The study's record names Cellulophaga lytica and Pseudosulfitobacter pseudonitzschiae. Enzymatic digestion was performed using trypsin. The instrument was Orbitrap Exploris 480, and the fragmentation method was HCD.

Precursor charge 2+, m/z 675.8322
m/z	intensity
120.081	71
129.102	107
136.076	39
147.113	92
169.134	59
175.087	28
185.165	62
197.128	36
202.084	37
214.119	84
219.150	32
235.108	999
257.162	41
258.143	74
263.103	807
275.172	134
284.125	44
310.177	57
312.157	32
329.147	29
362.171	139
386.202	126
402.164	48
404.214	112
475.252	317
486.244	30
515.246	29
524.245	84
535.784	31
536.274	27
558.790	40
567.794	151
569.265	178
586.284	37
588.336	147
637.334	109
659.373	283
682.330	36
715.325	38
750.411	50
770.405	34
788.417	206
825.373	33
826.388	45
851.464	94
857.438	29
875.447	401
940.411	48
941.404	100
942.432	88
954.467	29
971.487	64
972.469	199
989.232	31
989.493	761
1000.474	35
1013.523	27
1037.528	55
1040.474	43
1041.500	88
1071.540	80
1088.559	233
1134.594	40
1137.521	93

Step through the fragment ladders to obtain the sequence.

The neutral mass calculated from the precursor m/z 675.8322 and charge 2+ is 1349.650 Da.

y ions, from the C-terminus, starting at water plus a proton (19.018):
y1 147.113: +128.095 = K
y2 275.172: +128.059 = Q
y3 404.214: +129.042 = E
y4 475.252: +71.038 = A
y5 588.336: +113.084 = L/I
y6 659.373: +71.037 = A
y7 788.417: +129.044 = E
y8 875.447: +87.030 = S
y9 989.493: +114.046 = N
y10 1088.559: +99.066 = V
From the final y ion to the full peptide (MH+): 262.10 = a gap that fits D + F, or M + M (order open)

Here is the b series, read from the N-terminus and starting from a proton (1.007):
b2 263.103: +262.096 = a gap that fits D + F, or M + M (order open)
b3 362.171: +99.068 = V

From these steps alone: <gap 262.096>VNSEALAEQK. L is written for L/I.

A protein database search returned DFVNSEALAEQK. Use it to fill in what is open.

262.096 Da is DF, whose residues add up to 262.095.
The peptide's calculated mass is 1349.646 Da.

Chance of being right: 0.99
Annotation:
m/z 235.108: a2
m/z 263.103: b2
m/z 989.493: y9
m/z 875.447: y8
m/z 475.252: y4
m/z 659.373: y6
m/z 1088.559: y10
m/z 788.417: y7
m/z 972.469: y9-NH3
m/z 588.336: y5
m/z 362.171: b3
m/z 275.172: y2
m/z 386.202: y3-H2O
m/z 404.214: y3
m/z 129.102: y1-H2O
m/z 147.113: y1
m/z 214.119: int VN
m/z 1071.540: y10-NH3
m/z 258.143: y2-NH3
m/z 120.081: imm F
m/z 971.487: y9-H2O
m/z 402.164: int NSEA
m/z 257.162: y2-H2O
m/z 202.084: int NS
m/z 770.405: y7-H2O
m/z 486.244: y9-H2O++
m/z 857.438: y8-H2O
m/z 329.147: int AEQ
m/z 536.274: y10-NH3++